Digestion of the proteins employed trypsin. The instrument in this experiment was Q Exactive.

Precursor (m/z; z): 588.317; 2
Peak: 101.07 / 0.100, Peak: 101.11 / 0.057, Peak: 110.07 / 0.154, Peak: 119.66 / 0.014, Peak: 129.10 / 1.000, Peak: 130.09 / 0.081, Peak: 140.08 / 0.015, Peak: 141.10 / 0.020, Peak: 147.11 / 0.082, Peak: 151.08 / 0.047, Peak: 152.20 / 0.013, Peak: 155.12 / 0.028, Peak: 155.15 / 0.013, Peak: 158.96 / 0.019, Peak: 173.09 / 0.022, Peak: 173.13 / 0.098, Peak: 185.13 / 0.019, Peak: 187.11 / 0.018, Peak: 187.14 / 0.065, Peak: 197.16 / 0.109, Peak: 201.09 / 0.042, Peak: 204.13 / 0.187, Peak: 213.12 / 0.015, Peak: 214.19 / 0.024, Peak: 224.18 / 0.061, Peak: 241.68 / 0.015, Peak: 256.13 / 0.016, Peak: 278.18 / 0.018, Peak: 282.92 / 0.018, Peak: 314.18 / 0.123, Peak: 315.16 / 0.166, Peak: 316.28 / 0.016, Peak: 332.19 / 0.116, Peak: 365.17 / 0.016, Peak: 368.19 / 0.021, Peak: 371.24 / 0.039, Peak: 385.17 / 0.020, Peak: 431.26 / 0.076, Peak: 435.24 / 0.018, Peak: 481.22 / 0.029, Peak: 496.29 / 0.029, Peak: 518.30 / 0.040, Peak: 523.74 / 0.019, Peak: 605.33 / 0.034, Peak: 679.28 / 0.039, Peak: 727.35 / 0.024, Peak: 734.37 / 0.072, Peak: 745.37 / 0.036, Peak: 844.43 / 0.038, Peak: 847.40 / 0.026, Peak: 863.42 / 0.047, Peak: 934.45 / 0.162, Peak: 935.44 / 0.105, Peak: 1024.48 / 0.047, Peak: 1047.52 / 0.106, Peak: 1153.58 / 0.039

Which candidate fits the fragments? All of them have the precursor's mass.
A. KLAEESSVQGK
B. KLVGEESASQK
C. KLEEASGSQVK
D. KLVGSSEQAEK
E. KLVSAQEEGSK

Result: A, KLAEESSVQGK.

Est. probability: 99%
Peak labels: 101.07 [imm Q], 101.11 [a1], 129.10 [y1-H2O], 130.09 [y1-NH3], 147.11 [y1], 187.11 [y2-NH3], 204.13 [y2], 214.19 [a2], 224.18 [b2-H2O], 314.18 [y3-H2O], 315.16 [y3-NH3], 332.19 [y3], 431.26 [y4], 518.30 [y5], 605.33 [y6], 727.35 [b7-H2O], 734.37 [y7], 745.37 [b7], 844.43 [b8], 863.42 [y8], 934.45 [y9], 1047.52 [y10]